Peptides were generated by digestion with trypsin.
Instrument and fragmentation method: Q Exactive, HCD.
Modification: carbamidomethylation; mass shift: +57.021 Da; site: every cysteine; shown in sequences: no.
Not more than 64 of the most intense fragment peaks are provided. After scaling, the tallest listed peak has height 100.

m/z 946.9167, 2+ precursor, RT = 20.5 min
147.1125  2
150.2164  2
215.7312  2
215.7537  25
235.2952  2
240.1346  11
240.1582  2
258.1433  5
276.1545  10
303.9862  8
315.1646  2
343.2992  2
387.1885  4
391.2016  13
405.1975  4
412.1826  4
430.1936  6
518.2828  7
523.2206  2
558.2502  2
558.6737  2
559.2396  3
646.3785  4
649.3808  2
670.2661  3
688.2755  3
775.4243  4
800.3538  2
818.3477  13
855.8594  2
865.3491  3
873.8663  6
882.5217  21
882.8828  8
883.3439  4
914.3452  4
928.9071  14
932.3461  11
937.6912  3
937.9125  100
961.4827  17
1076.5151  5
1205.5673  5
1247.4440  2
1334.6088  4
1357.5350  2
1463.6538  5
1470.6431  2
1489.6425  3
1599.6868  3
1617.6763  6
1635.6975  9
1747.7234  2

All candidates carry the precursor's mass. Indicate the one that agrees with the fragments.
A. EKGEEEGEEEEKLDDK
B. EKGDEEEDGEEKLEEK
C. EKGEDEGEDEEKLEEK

B, i.e. EKGDEEEDGEEKLEEK.

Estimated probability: 99%
Peak labels:
m/z 147.1125: y1
m/z 240.1346: b2-18
m/z 258.1433: b2
m/z 276.1545: y2
m/z 315.1646: b3
m/z 387.1885: y3-18
m/z 405.1975: y3
m/z 412.1826: b4-18
m/z 430.1936: b4
m/z 518.2828: y4
m/z 559.2396: b5
m/z 646.3785: y5
m/z 670.2661: b6-18
m/z 688.2755: b6
m/z 775.4243: y6
m/z 818.3477: y14^2
m/z 865.3491: b15-17^2
m/z 873.8663: b15^2
m/z 914.3452: b8-18
m/z 932.3461: b8
m/z 937.9125: p-18^2
m/z 961.4827: y8
m/z 1076.5151: y9
m/z 1205.5673: y10
m/z 1247.4440: b11
m/z 1334.6088: y11
m/z 1357.5350: b12-18
m/z 1463.6538: y12
m/z 1470.6431: b13-18
m/z 1599.6868: b14-18
m/z 1617.6763: b14
m/z 1635.6975: y14